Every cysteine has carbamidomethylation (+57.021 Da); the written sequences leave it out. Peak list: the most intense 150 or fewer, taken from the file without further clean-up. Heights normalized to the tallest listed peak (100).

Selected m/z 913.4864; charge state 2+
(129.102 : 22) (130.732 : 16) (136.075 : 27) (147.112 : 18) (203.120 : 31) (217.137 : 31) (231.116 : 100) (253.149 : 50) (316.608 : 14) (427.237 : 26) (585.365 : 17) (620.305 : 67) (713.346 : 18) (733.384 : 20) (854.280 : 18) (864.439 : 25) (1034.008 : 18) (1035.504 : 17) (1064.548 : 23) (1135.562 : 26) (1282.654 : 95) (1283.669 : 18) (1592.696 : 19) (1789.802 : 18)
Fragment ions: 129.10 -> y1-H2O, 147.11 -> y1, 203.12 -> a2, 231.12 -> b2, 427.24 -> b4-H2O, 620.31 -> y5, 733.38 -> y6, 864.44 -> y7, 1064.55 -> y9, 1135.56 -> y10, 1282.65 -> y11
Top candidate: MVLTVFASLMLCALEK
Est. probability: 99%
Other candidates: -
Molecular formula: C82H140N18O22S3
Theoretical neutral mass: 1824.9552 Da
Precursor mass error: +1.7 ppm
Matched intensity: 62%
Bonds covered: 8 of 15
Neutral mass: 1824.958 Da
Residues the ladder does not order: M1-V2, L3-V5, S8-L9, C12-E15

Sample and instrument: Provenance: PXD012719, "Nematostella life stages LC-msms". Sample origin: Nematostella vectensis. The peptides come from proteins digested with trypsin. Instrument of acquisition: Q Exactive. Note that fragments of known charge are reported as if singly charged.